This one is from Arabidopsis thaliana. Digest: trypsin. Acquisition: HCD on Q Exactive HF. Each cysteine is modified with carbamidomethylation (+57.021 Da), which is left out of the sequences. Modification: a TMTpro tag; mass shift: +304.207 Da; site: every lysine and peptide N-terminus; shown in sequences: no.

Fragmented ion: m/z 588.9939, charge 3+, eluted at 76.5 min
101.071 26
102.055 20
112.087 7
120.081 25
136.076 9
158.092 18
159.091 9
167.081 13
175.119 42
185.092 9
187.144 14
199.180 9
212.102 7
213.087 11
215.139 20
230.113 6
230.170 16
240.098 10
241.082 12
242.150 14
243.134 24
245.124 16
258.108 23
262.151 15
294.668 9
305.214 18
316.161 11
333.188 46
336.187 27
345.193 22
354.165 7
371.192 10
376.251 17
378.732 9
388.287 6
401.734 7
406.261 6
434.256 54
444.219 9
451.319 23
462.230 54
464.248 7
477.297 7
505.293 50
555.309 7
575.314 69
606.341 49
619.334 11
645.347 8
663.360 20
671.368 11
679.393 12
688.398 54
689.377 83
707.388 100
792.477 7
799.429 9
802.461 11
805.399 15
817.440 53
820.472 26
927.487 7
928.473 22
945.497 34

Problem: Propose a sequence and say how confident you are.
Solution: EATTLQELLEASR
How sure: confident, 99%

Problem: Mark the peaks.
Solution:
ion	m/z
b4	707.388
b4-H2O	689.377
y5	575.314
y6	688.398
b1	434.256
y4	462.230
y7	817.440
b2	505.293
b3	606.341
y3	333.188
y1	175.119
y8	945.497
y6-NH3++	336.187
imm Q	101.071
b5	820.472
internal EL	243.134
internal QE	258.108
y8-NH3	928.473
imm E	102.055
internal TL	215.139
y1-NH3	158.092
intact tag	305.214
y2-NH3	245.124
y2	262.151
internal TL-CO	187.144
internal LQ	242.150
a4	679.393
b5-H2O	802.461
y6-NH3	671.368
y3-NH3	316.161
internal QE-H2O	240.098
internal LQE	371.192
y4-H2O	444.219
y7-H2O	799.429
imm R-NH3	112.087
a5	792.477
y8-H2O	927.487
y8-H2O++	464.248
a2	477.297
internal QE-CO	230.113
a1	406.261

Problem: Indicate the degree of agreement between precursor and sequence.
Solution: m/z (calc) = 588.9936; error = +0.5 ppm.

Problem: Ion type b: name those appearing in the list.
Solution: b1, b2, b3, b4 and b5.

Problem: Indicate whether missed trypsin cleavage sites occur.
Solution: None present.

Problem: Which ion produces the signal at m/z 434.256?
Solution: m/z 434.256, ion b1, the first residue (E), charge 1+.